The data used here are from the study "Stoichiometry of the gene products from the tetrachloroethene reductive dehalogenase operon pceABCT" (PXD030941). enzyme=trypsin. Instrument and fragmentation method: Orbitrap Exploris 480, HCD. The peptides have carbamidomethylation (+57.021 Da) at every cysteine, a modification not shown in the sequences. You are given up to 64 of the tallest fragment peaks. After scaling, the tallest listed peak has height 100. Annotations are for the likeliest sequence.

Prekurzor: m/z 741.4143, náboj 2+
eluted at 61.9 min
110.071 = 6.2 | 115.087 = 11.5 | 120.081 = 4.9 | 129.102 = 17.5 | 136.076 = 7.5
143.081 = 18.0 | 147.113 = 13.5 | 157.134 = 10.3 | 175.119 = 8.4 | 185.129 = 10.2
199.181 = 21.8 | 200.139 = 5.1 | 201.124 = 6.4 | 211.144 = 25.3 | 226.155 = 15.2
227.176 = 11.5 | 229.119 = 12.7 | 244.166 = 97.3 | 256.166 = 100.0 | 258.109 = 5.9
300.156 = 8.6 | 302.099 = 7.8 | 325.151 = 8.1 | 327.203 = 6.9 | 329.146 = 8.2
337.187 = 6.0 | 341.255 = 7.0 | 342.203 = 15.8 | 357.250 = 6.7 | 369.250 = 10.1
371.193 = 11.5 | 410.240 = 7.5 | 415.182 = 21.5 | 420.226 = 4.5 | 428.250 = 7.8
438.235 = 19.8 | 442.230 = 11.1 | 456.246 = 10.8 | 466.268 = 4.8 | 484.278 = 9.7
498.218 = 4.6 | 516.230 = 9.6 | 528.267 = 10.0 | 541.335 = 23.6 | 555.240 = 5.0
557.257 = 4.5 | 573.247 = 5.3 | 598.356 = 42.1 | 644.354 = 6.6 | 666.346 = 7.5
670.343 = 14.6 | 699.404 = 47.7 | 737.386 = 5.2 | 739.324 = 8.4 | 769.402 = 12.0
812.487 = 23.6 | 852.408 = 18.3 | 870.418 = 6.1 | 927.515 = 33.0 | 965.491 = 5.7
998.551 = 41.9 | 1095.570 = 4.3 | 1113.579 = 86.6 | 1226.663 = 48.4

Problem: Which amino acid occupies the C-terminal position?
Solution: Lysine (K).

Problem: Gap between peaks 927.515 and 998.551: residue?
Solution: The residue matching the gap of 71.036 is alanine (A), residue mass 71.037.

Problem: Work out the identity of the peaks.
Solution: a2 = 115.087; y1-H2O = 129.102; b2 = 143.081; y1 = 147.113; internal AI-CO = 157.134; internal AI = 185.129; internal IL-CO = 199.181; internal SI = 201.124; internal IP = 211.144; y2-H2O = 226.155; internal IL = 227.176; internal LD = 229.119; y2 = 244.166; b3 = 256.166; internal LDA = 300.156; internal DAD = 302.099; a4 = 341.255; internal ILD = 342.203; y3 = 357.250; b4 = 369.250; internal LDAD = 415.182; b5-H2O = 466.268; b5 = 484.278; y5 = 541.335; y6 = 598.356; b7 = 670.343; y7 = 699.404; y8 = 812.487; y9 = 927.515; y10 = 998.551; y11-H2O = 1095.570; y11 = 1113.579; y12 = 1226.663

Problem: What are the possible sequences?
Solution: AAILDADITGPSIPK
How sure: 99%
Other possibilities: none

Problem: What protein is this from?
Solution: Iron-sulfur cluster carrier protein (GQ588_00435, A0A857DEK9), residues 68 to 82 (shared; other genes: 1).

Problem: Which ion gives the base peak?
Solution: The ion b3 gives the peak at m/z 256.166; it corresponds to the first 3 residues (AAI), charge 1+.

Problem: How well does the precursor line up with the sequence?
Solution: The error is +0.2 ppm relative to the theoretical m/z of 741.4141.

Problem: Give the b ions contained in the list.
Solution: b2, b3, b4, b5 and b7.